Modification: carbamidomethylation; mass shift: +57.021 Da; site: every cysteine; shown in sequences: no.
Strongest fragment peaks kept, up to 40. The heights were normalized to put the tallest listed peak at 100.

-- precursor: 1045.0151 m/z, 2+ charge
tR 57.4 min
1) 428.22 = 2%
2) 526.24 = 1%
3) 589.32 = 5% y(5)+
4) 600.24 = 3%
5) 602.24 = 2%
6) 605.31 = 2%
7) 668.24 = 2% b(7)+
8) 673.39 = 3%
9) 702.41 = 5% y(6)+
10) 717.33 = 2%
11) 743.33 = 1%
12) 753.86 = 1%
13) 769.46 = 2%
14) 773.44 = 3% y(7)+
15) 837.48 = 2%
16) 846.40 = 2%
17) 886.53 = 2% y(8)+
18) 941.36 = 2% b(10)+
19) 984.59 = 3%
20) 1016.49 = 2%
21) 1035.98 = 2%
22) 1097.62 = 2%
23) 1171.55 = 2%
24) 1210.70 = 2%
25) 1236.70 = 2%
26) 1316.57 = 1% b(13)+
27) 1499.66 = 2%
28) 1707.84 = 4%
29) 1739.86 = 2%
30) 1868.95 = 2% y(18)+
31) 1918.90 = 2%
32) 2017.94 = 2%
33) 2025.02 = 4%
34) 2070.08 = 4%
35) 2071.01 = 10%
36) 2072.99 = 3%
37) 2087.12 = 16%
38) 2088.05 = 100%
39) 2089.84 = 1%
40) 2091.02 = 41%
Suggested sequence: YGGAGM(ox)DSVSYVLAIEEIAK - 90%
Modified residues: oxidation on M6 | Chemical formula: C92H145N21O32S | Calculated monoisotopic mass: 2088.0085 Da | Precursor error: +3.4 ppm | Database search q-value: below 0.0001 | Observed mass: 2088.016 Da

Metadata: Biological source: Chryseobacterium nematophagum. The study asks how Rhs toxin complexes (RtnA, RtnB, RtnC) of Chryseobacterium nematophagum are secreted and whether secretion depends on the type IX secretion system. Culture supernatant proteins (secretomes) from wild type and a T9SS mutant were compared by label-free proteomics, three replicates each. Sample details: material: culture supernatant (secreted proteins); time: overnight culture; extract: TCA precipitation. Digested with trypsin. The mass spectrometer was timsTOF HT.